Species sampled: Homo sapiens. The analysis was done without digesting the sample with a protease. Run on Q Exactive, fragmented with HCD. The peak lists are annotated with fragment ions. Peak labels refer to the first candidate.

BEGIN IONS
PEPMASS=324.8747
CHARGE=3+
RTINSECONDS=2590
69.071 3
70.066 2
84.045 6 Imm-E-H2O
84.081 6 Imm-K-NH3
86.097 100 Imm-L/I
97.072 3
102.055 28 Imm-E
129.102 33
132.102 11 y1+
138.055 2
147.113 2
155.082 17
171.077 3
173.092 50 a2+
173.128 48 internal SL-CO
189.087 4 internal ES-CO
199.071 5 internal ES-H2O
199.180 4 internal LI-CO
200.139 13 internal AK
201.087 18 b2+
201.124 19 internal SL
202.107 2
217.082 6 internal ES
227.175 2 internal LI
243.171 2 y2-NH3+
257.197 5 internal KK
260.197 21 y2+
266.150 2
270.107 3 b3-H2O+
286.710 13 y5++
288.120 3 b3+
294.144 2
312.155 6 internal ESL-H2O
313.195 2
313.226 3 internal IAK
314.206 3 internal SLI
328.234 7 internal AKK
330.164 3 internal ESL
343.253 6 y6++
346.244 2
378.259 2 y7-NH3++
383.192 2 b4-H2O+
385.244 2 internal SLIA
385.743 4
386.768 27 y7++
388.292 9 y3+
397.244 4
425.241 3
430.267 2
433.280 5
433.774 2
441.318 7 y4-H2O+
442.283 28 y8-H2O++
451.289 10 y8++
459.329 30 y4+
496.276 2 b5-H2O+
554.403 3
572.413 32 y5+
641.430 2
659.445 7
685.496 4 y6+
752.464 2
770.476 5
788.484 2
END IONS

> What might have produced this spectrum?
AESLIAKKI
Posterior probability: 0.99
Other contenders: n/a

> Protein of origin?
T-complex protein 1 subunit beta (CCT2, P78371), residues 113 to 121.

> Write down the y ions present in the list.
y1, y2, y3, y4, y5, y6, y7 and y8.

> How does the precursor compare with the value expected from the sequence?
Theoretical m/z 324.8745; mass error +0.8 ppm.

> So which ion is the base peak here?
Peak at m/z 86.097, assigned Imm-L/I: the immonium ion of leucine or isoleucine.